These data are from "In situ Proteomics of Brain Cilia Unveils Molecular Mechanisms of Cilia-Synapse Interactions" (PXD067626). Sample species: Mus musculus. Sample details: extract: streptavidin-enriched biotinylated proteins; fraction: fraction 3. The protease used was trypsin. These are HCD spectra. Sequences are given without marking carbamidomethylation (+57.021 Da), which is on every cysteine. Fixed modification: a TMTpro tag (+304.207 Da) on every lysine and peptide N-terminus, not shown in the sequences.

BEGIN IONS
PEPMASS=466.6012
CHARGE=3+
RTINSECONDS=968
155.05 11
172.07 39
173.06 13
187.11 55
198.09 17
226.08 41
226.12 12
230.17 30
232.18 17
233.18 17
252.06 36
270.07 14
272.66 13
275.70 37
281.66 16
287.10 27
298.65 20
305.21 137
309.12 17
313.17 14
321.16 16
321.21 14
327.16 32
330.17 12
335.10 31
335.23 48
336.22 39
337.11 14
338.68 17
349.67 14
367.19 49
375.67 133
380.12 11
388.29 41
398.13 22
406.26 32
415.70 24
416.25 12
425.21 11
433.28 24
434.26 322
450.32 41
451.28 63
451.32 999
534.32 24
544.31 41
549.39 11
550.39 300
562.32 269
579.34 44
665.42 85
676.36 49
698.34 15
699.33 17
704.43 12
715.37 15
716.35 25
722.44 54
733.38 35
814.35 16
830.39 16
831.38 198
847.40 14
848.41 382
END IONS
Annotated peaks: int(NG) at 172.07 | int(GD) at 173.06 | y2²⁺ at 275.70 | int(NGD) at 287.10 | whole tag at 305.21 | a1 at 406.26 | b1 at 434.26 | y1 at 451.32 | a2 at 534.32 | b2-H2O at 544.31 | y2 at 550.39 | b2 at 562.32 | y3 at 665.42 | b3 at 676.36 | y4-H2O at 704.43 | b4-H2O at 715.37 | b4-NH3 at 716.35 | y4 at 722.44 | b4 at 733.38 | b5-H2O at 830.39 | b5-NH3 at 831.38 | b5 at 848.41
Best candidate: EQNGDVK (prob. 99%)
Modifications: only the fixed ones; Theoretical neutral mass: 1396.7807 Da; Precursor error: +0.7 ppm; Intensity explained: 74%; Bonds covered: 6 of 6; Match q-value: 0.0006; Protein match: 26S proteasome non-ATPase regulatory subunit 12 (Psmd12, Q9D8W5); Neutral mass: 1396.782 Da